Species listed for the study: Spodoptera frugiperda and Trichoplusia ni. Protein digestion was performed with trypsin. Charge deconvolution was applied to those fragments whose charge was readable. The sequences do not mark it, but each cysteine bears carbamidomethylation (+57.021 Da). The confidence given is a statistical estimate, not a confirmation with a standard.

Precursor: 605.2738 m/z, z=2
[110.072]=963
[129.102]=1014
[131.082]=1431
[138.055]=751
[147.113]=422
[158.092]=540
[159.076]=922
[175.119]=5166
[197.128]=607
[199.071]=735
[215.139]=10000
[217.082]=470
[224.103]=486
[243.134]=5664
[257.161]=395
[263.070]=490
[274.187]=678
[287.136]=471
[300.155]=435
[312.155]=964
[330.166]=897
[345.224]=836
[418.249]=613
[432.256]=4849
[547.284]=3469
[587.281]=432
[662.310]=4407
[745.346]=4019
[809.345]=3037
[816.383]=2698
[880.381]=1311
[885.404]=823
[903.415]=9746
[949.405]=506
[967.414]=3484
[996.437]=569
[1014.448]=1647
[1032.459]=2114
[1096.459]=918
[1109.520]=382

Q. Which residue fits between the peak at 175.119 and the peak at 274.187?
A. Peak-to-peak difference 99.068; matches valine (V), residue mass 99.068.

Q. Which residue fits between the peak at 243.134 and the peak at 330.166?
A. Here the gap is 87.032, a match for serine (S) with its residue mass of 87.032.

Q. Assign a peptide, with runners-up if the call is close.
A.
#1 IESAM[+15.9949]DDSAVR, 0.99

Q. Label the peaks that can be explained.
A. 131.082 is SA-CO internal, 158.092 is y1-NH3, 159.076 is SA internal, 175.119 is y1, 199.071 is ES-H2O internal, 215.139 is a2, 217.082 is ES internal, 243.134 is b2, 257.161 is y2-NH3, 263.070 is M[+15.9949]D internal, 274.187 is y2, 312.155 is b3-H2O, 330.166 is b3, 345.224 is y3, 432.256 is y4, 547.284 is y5, 662.310 is y6, 745.346 is y7-CH4SO, 809.345 is y7, 816.383 is y8-CH4SO, 880.381 is y8, 903.415 is y9-CH4SO, 949.405 is y9-H2O, 967.414 is y9, 1032.459 is y10-CH4SO, 1096.459 is y10

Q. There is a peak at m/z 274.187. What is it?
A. m/z 274.187 represents y2, namely the last 2 residues (VR), charge 1+.